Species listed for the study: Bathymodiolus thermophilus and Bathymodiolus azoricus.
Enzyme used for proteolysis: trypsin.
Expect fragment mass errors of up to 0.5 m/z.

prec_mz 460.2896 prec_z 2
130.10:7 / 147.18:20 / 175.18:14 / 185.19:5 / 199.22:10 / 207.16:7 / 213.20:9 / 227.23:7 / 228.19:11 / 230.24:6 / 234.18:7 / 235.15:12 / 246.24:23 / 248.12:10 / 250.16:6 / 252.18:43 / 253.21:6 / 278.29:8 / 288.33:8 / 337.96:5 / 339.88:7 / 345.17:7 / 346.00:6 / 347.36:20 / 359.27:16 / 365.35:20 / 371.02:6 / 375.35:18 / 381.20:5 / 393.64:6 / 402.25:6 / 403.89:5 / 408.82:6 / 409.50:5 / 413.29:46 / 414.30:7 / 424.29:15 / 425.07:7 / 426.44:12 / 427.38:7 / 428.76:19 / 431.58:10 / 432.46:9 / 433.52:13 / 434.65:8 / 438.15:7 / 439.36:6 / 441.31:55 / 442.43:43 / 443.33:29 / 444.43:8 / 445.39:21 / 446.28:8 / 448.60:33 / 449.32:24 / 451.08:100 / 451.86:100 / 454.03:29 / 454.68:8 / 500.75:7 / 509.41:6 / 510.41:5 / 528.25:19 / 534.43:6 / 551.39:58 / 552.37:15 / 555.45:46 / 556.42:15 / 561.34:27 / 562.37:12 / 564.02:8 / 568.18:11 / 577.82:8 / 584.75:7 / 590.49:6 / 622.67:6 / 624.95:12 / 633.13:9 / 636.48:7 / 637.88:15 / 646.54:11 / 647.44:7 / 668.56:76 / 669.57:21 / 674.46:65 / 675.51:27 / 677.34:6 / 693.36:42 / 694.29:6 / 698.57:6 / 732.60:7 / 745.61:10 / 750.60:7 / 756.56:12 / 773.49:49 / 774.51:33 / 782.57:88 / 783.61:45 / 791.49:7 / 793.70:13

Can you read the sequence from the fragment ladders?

The precursor appears at m/z 460.2896 with charge 2+; its neutral mass is 918.565 Da.

y-ion ladder, read starting at the C-terminus, from H2O plus a proton (19.018):
y1 147.18: +128.16 = K/Q
y2 246.24: +99.06 = V
y3 359.27: +113.03 = L/I
y5 555.45: +196.18 = possibly P + V
y6 668.56: +113.11 = L/I
y7 782.57: +114.01 = N
Step from the final y ion to the whole peptide (MH+): 137.00 = H

b series, N-terminal residue first, counted from a proton (1.007):
b2 252.18: +251.17 = possibly H + N
b3 365.35: +113.17 = L/I
b5 561.34: +195.99 = possibly P + V
b6 674.46: +113.12 = L/I
b7 773.49: +99.03 = V
From the last b ion up to MH+ less water: 128.07 = K/Q

Together the steps give HNL[195.99 Da]LV(K/Q), with each open stretch written as its mass. Any L could be I.

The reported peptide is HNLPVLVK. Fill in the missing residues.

195.99: PV, 196.121 by calculation
Calculated mass 918.565 Da; observed 918.565 Da.

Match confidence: near certain, 99%
Peaks accounted for: 147.18 (y1), 246.24 (y2), 359.27 (y3), 555.45 (y5), 278.29 (y5++), 668.56 (y6), 782.57 (y7), 252.18 (b2), 365.35 (b3), 561.34 (b5), 674.46 (b6), 773.49 (b7), 130.10 (y1-NH3), 228.19 (y2-H2O), 234.18 (b2-H2O), 235.15 (b2-NH3), 756.56 (b7-NH3), 451.08 (parent-H2O++), 556.42 (y5 isotope), 562.37 (b5 isotope), 669.57 (y6 isotope), 675.51 (b6 isotope), 783.61 (y7 isotope)